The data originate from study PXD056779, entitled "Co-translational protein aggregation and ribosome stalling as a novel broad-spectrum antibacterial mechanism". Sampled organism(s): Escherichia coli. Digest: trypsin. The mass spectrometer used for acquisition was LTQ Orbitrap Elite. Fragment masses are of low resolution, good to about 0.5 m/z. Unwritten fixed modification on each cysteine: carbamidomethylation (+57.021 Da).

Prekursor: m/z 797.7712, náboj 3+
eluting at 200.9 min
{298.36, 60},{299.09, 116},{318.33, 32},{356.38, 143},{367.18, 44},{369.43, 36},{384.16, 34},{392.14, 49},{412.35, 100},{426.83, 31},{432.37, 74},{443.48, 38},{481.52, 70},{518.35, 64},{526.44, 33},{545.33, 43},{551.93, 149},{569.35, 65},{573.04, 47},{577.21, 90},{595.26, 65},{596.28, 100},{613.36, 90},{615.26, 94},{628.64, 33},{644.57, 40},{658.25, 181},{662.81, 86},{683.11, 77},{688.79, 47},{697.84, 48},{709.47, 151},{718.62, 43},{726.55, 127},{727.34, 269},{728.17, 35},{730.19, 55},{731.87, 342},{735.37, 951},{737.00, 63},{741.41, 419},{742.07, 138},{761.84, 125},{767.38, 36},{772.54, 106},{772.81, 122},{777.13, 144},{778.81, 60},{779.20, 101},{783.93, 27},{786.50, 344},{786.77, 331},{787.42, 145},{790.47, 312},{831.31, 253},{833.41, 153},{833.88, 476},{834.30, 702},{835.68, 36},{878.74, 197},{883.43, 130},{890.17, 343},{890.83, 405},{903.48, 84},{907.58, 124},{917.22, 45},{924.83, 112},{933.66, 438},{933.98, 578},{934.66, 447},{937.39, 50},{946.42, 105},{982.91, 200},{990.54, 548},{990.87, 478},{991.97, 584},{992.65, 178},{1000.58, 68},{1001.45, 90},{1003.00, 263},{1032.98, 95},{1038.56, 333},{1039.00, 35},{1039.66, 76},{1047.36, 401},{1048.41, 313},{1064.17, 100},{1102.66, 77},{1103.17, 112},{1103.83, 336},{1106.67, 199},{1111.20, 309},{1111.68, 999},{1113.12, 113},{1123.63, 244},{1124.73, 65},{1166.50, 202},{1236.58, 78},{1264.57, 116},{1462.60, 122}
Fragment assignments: 432.37 is y4 | 545.33 is y5 +L | 644.57 is y6 +V | 761.84 is y13++ | 833.88 is y15++ +SG | 890.17 is y16++ +L | 933.98 is y17++ +S | 990.54 is y18++ +N | 1047.36 is y19++ +L | 1111.20 is y20++ +Q | 299.09 is b3 +AVQ | 412.35 is b4 +L | 526.44 is b5 +N | 613.36 is b6 +S | 726.55 is b7 +L | 595.26 is b6-H2O | 596.28 is b6-NH3 | 709.47 is b7-NH3 | 741.41 is y20+++ or y7-H2O
First choice: AVQLNSLSGFCLTKLDVLDGLK, 0.99
Theoretical neutral mass: 2390.2879 Da; Precursor error: +1.6 ppm; Intensity explained: 23%; Backbone bonds with an ion: 10 of 21; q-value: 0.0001; Protein match: Adenylosuccinate synthetase (purA, P0A7D6); Location: 319-340; Species: Escherichia coli; Order not shown by the fragments: A1-V2, S8-G9, F10-D16, D19-K22